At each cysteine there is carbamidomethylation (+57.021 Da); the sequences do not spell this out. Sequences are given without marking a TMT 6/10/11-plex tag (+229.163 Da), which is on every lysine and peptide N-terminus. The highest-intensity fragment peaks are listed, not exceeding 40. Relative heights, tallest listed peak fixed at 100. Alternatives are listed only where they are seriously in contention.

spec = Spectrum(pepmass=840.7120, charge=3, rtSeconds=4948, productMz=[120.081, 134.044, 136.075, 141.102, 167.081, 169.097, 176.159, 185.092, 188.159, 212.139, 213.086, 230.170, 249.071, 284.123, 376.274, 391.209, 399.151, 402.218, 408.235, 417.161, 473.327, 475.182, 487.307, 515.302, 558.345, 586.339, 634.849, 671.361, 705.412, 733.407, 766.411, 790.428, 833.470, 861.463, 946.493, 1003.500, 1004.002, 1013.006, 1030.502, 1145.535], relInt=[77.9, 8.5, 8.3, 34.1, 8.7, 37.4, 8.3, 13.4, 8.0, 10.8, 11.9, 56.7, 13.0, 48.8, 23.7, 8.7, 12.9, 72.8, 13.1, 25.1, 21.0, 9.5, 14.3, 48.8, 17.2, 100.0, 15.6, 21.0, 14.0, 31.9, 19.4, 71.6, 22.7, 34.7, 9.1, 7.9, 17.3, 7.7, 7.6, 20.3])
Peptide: GDLAFGAPGPRPPS[+79.9663]PFDDPADD
Estimated probability: 0.99
Formula: C106[13C]4H160N26[15N]O39P | Calculated monoisotopic mass: 2519.1209 Da | Precursor error: -2.7 ppm | Bond coverage: 10 of 21 | Protein: Mediator of RNA polymerase II transcription subunit 12 (MED12, Q93074) | Position in protein: 622-643 | Organism: Homo sapiens | Precursor neutral mass: 2519.114 Da | Cleavage: one end was not made by the enzyme | Order taken from the database: G1-D2, P8-R11, P12-D18, P19-A20
Identified fragments: 120.08: immonium F; 134.04: y1; 141.10: int AP-CO; 169.10: int AP; 185.09: int DP-CO; 213.09: int DP; 230.17: tag ion; 249.07: y2; 284.12: int DPA; 399.15: y4-H2O; 402.22: b2; 408.24: int PGPR; 417.16: y4; 475.18: int PFDD; 487.31: a3; 515.30: b3; 558.35: a4; 586.34: b4; 634.85: b11++; 705.41: a5; 733.41: b5; 766.41: b14-H3PO4++; 790.43: b6; 833.47: a7; 861.46: b7; 1003.50: b18-H3PO4++; 1004.00: b18-H3PO4++ M+1

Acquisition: Taxonomy: Homo sapiens. Experimental condition: strain: KKU-213; material: biliary tract cancer cells; extract: IMAC phosphopeptide enrichment. Enzyme used for proteolysis: trypsin. The instrument used was Q Exactive.